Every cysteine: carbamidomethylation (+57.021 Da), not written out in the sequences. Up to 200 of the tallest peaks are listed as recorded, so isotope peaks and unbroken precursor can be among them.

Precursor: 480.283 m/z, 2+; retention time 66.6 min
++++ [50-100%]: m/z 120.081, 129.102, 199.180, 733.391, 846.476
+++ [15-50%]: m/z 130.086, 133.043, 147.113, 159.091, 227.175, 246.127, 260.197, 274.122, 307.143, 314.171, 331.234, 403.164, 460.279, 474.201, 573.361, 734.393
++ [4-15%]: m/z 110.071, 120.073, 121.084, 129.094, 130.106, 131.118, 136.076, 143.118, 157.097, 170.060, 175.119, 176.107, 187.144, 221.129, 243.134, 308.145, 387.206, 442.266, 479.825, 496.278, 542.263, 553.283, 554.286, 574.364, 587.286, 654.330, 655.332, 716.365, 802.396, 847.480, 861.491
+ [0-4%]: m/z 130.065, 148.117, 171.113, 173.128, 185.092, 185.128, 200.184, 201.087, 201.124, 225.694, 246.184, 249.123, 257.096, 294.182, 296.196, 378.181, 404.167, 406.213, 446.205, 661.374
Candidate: ILCIEALK (confidence 99%)
PTMs: only the fixed ones
Monoisotopic mass: 958.5521 Da
Explained intensity: 70%
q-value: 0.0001
Protein: Pectinesterase inhibitor domain-containing protein (A0A3Q7FKV6)
Protein positions: 62-69
Taxon: Solanum lycopersicum
Neutral mass: 958.551 Da
Order not fixed by the main ion series: none
Assignments: [(733.391, "y6"), (199.180, "a2"), (129.102, "y1-H2O"), (846.476, "y7"), (474.201, "internal CIEA"), (274.122, "internal LC"), (147.113, "y1"), (246.127, "internal LC-CO"), (331.234, "y3"), (573.361, "y5"), (403.164, "internal CIE"), (133.043, "immonium C(cam)"), (734.393, "y6 isotope"), (460.279, "y4"), (227.175, "b2"), (130.086, "y1-NH3"), (314.171, "internal IEA"), (260.197, "y2"), (442.266, "y4-H2O"), (847.480, "y7 isotope"), (243.134, "internal IE"), (387.206, "b3"), (130.106, "y1-H2O isotope"), (574.364, "y5 isotope"), (716.365, "y6-NH3"), (200.184, "a2 isotope"), (404.167, "internal CIE isotope"), (148.117, "y1 isotope"), (201.087, "internal EA"), (185.128, "internal AL")]

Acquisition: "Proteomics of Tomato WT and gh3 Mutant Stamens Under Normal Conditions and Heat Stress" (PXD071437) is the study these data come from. Source organism: Solanum lycopersicum. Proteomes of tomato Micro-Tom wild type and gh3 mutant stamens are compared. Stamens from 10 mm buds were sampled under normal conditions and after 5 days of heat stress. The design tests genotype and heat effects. Sample conditions: strain: Micro-Tom; material: stamens from 10 mm floral buds. Enzymatic digestion was performed using trypsin. Acquisition was done on Q Exactive.